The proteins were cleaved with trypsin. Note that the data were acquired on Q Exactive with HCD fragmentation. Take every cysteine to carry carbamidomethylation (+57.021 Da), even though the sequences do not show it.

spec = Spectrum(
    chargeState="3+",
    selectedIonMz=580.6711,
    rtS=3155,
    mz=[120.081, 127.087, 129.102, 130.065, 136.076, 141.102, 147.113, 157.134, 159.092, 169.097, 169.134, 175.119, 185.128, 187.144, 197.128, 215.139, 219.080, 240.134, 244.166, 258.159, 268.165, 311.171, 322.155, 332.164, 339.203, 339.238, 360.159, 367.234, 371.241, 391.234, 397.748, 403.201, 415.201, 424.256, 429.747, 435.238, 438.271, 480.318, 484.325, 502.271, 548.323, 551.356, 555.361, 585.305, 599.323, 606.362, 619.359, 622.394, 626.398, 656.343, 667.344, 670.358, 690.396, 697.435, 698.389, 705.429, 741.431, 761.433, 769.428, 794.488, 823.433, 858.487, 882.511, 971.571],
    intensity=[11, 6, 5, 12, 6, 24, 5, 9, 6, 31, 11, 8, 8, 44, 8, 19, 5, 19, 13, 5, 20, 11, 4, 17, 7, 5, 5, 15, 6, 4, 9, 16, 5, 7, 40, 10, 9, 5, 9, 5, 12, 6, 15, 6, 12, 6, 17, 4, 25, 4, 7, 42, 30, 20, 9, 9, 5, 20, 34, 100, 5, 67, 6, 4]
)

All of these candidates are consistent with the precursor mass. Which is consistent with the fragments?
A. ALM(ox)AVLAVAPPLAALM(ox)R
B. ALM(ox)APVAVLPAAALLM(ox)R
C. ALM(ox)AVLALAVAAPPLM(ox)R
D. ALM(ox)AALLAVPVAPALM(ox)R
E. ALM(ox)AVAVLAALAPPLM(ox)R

It is B, ALM(ox)APVAVLPAAALLM(ox)R. The b and y ions that match come to 8 for A, 17 for B, 7 for C, 6 for D and 7 for E.

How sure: very high, 99%
Explained peaks: y(1) (175.12), y(2) (322.16), y(3) (435.24), y(4) (548.32), y(5) (619.36), y(6) (690.40), y(7) (761.43), y(8) (858.49), y(8)++ (429.75), y(9) (971.57), b(2) (185.13), b(3) (332.16), b(4) (403.20), b(6) (599.32), b(7) (670.36), b(8) (769.43), b(9) (882.51), y(2)-CH4SO (258.16), y(3)-CH4SO (371.24), y(4)-CH4SO (484.33), y(5)-CH4SO (555.36), y(6)-CH4SO (626.40), y(7)-CH4SO (697.44), y(8)-CH4SO (794.49), y(8)-CH4SO++ (397.75), b(3)-CH4SO (268.17), b(4)-CH4SO (339.20), b(7)-CH4SO (606.36), b(8)-CH4SO (705.43), a(2) (157.13), a(8) (741.43), internal-PAA (240.13), internal-PAAA (311.17), internal-PVAV (367.23), internal-M(ox)APV (415.20), internal-PAAAL (424.26), internal-PVAVL (480.32)